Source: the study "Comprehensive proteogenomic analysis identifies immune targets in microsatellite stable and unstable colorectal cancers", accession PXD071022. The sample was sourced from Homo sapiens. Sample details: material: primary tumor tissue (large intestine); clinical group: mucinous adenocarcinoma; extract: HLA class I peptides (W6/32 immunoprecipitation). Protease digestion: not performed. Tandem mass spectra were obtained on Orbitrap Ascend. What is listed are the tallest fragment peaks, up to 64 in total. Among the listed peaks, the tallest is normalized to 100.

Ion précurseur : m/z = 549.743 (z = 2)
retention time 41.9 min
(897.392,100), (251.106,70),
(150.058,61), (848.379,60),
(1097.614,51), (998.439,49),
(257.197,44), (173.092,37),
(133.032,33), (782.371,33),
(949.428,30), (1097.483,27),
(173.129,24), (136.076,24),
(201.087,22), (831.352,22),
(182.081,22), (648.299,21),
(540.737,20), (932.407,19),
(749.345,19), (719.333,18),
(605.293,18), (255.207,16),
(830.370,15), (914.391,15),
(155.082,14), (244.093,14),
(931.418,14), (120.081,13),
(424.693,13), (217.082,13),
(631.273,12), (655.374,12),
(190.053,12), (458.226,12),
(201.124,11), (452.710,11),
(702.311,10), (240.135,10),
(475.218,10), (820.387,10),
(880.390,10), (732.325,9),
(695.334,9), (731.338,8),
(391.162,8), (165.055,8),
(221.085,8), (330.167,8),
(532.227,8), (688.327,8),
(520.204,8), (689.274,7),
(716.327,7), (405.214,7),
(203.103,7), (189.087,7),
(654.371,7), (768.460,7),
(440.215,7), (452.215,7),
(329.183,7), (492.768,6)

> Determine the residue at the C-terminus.
M, that is, methionine.

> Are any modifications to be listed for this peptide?
No modifications to list.

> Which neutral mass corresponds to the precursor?
Taking the proton mass 1.00728 off the m/z and then multiplying by 2 gives 1097.471 Da.

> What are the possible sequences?
AEKEFNETM - 99%

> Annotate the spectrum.
y2	251.106
y1	150.058
b7	848.379
a2	173.092
b8	949.428
b2	201.087
b7-NH3	831.352
parent-H2O²⁺	540.737
b8-NH3	932.407
b6	719.333
b5	605.293
b7-H2O	830.370
b8-H2O	931.418
imm. F	120.081
b7²⁺	424.693
b4	458.226
b6-NH3	702.311
b8²⁺	475.218
a7	820.387
y7-H2O	880.390
int EFN	391.162
int EFNE	520.204
int KEF	405.214
b4-H2O	440.215
b3	329.183
Apparently also in the isolation window: VTDSIRDEY, charge 2, m/z 549.26; its peaks: y1 182.081, b2 201.124, y5 695.334, y6 782.371, y7 897.392, y8 998.439